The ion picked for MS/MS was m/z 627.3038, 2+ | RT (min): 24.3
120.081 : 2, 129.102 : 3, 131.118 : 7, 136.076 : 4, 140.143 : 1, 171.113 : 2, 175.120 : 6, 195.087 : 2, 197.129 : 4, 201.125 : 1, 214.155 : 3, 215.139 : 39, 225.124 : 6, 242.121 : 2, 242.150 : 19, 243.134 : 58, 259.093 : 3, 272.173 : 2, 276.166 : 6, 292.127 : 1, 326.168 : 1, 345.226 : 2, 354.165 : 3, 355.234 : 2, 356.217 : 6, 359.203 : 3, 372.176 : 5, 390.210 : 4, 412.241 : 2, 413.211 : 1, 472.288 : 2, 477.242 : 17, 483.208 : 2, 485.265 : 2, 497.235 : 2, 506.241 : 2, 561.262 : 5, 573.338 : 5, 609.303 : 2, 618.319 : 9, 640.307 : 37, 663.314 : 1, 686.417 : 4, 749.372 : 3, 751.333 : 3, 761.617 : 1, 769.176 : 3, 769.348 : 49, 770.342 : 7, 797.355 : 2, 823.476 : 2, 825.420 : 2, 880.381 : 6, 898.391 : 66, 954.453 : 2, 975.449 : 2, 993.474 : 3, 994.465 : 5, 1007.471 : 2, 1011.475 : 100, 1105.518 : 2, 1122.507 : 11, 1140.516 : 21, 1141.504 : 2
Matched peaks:
136.08	imm(Y)
175.12	y1
215.14	a2
225.12	b2-H2O
243.13	b2
259.09	internal EE
276.17	y2
354.17	internal Q[Deamidated]LE-H2O
356.22	b3
372.18	internal Q[Deamidated]LE
390.21	y3
477.24	y4
485.27	b4
497.24	y8-H2O^2
506.24	y8^2
640.31	y5
751.33	y6-H2O
769.35	y6
880.38	y7-H2O
898.39	y7
993.47	y8-H2O
1011.48	y8
1122.51	y9-H2O
1140.52	y9
What it could be:
1. IQ[Deamidated]LEEYSNTR - 99%
Chemical formula: C53H84N14O21 | Calculated monoisotopic mass: 1252.5935 Da | Share of listed intensity explained: 78% | Bonds covered: 9 of 9 | Neutral mass: 1252.593 Da

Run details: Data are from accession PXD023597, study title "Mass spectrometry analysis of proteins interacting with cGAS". The sample was obtained from Homo sapiens. Conditions of this sample: strain: HEK293A; material: cell lysate immunoprecipitate; extract: S-protein agarose pull-down, SDS-PAGE gel slices, trypsin digest. Digestion protease: trypsin. The instrument in this experiment was LTQ Orbitrap Elite; ions were fragmented by HCD.